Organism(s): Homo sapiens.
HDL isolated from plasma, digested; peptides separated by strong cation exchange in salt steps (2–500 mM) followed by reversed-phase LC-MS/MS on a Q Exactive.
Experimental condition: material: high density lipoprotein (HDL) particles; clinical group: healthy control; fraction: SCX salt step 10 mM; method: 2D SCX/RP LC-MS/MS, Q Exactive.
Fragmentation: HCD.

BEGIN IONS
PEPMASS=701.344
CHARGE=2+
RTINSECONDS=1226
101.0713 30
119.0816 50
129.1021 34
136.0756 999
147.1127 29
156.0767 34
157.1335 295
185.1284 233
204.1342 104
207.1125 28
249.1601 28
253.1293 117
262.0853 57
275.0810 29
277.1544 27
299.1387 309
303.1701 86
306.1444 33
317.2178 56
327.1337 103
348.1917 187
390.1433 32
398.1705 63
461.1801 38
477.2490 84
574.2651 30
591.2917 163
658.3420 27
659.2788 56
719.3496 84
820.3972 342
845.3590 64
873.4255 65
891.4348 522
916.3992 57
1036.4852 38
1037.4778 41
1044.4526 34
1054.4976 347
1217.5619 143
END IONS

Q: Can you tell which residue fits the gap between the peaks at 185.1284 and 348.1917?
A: The match is tyrosine (Y): gap 163.0633, residue mass 163.0633.

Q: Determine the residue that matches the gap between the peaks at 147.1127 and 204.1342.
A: The two peaks differ by 57.0215; this matches glycine (G), residue mass 57.0215.

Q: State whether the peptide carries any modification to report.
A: Yes, namely carbamidomethylation on C9.

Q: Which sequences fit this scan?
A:
1) ALYYATQNC[Carbamidomethyl]LGK - near certain

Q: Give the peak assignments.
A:
Q immonium	101.07
y1-H2O+	129.10
Y immonium	136.08
y1+	147.11
a2+	157.13
b2+	185.13
y2+	204.13
internal LY-CO	249.16
internal NC[Carbamidomethyl]	275.08
internal LY	277.15
internal YY-CO	299.14
y3+	317.22
internal YY	327.13
b3+	348.19
internal YYA	398.17
y4+	477.25
y5-NH3+	574.27
y5+	591.29
y6+	719.35
y7+	820.40
y8-H2O+	873.43
y8+	891.43
y9-H2O+	1036.49
y9-NH3+	1037.48
y9+	1054.50
y10+	1217.56

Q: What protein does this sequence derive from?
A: Apolipoprotein F (APOF, Q13790), residues 198 to 209.

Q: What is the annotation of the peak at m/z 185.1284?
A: The peak at m/z 185.1284 is the ion b2+, which here means the first 2 residues (AL), charge 1+.

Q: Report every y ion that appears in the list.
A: y1, y2, y3, y4, y5, y6, y7, y8, y9 and y10.